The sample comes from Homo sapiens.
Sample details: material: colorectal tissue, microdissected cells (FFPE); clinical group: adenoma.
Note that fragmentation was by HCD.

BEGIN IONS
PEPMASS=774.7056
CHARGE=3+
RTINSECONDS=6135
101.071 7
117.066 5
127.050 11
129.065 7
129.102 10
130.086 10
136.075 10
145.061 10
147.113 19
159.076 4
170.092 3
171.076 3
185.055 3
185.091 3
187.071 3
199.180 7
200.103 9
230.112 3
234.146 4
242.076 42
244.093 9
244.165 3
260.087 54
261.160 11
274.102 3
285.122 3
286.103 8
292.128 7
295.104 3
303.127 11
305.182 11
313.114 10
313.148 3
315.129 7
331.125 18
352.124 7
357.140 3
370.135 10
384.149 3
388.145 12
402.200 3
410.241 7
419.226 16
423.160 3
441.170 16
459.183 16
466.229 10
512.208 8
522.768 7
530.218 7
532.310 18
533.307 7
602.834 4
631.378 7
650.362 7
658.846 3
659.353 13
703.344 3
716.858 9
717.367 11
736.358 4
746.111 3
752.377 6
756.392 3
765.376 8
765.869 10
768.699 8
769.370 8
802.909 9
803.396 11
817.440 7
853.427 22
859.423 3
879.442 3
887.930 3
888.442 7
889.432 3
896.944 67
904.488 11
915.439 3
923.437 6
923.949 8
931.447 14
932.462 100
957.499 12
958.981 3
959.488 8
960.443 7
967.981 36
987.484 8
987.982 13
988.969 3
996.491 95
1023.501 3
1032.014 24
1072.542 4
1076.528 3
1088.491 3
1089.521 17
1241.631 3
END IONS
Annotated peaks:
* 932.462 = y18++
* 996.491 = y20++
* 896.944 = y17++
* 260.087 = b3
* 242.076 = b3-H2O
* 967.981 = y19++
* 1032.014 = y21++
* 853.427 = y16++
* 147.113 = y1
* 532.310 = y5
* 331.125 = b4
* 1089.521 = y22++
* 441.170 = b6-H2O
* 459.183 = b6
* 419.226 = y4
* 987.982 = y20-NH3++
* 388.145 = b5
* 305.182 = y3
* 303.127 = a4
* 127.050 = b2-H2O
* 904.488 = y8
* 129.102 = y1-H2O
* 313.114 = b4-H2O
* 145.061 = b2
* 370.135 = b5-H2O
* 130.086 = y1-NH3
* 716.858 = y13++
* 200.103 = internal AGA
* 244.093 = internal DAG
* 802.909 = y15++
* 923.949 = y18-NH3++
* 987.484 = y20-H2O++
* 512.208 = b7-H2O
* 768.699 = precursor-H2O+++
* 101.071 = internal AG-CO
* 129.065 = internal AG
* 631.378 = y6
* 530.218 = b7
* 315.129 = internal DAGA
* 752.377 = y14++
* 117.066 = a2
* 159.076 = internal AS
* 187.071 = internal DA
* 274.102 = internal SDA
* 1088.491 = b23++
* 1023.501 = y21-NH3++
* 887.930 = y17-H2O++
* 958.981 = y19-H2O++
* 1076.528 = y10
* 230.112 = internal AAS
* 402.200 = y4-NH3
Proposed sequence: GSDAGAASTTARAEGDSWVLNGTK
Chance of being right: 99%
Runners-up: nothing close
Elemental formula: C95H152N30O38 | Error: +2.8 ppm | Matched intensity: 74% | Backbone bonds with an ion: 17 of 23 | From protein: Short-chain specific acyl-CoA dehydrogenase, mitochondrial (ACADS, P16219) | Position in protein: 160-183 | Protein's organism: Homo sapiens